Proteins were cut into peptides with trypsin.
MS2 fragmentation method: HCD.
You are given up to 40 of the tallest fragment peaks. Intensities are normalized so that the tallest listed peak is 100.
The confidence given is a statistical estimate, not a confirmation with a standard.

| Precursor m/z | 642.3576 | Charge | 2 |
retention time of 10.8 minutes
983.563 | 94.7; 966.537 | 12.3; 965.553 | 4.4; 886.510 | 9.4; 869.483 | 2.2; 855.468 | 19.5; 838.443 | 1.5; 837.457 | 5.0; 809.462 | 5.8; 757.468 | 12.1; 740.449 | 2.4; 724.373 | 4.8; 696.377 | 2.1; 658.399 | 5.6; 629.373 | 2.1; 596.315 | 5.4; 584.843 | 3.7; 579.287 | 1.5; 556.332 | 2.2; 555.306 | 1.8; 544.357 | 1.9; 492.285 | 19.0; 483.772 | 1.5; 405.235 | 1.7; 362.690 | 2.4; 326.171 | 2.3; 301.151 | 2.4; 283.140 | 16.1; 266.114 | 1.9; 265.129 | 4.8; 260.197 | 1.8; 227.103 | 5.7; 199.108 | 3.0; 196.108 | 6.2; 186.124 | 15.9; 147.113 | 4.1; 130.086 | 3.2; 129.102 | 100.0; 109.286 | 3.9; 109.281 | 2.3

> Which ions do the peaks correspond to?
* 129.102 = y1-H2O
* 130.086 = y1-NH3
* 147.113 = y1
* 186.124 = internal GK
* 199.108 = internal PE-CO
* 227.103 = internal PE
* 260.197 = y2
* 283.140 = b3-H2O
* 301.151 = b3
* 326.171 = internal PEV
* 483.772 = y8-NH3^2
* 492.285 = y8^2
* 544.357 = y4
* 556.332 = y9^2
* 584.843 = y10^2
* 596.315 = internal PEVNR
* 658.399 = y5
* 724.373 = internal PEVNRQ
* 757.468 = y6
* 869.483 = y7-NH3
* 886.510 = y7
* 965.553 = y8-H2O
* 966.537 = y8-NH3
* 983.563 = y8

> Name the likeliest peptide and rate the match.
DGKPEVNRQIK
Estimated confidence: 0.99
Close rivals: none found

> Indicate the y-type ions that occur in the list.
y1, y2, y4, y5, y6, y7, y8, y9 and y10.

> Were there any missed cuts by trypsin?
1 altogether: after R8.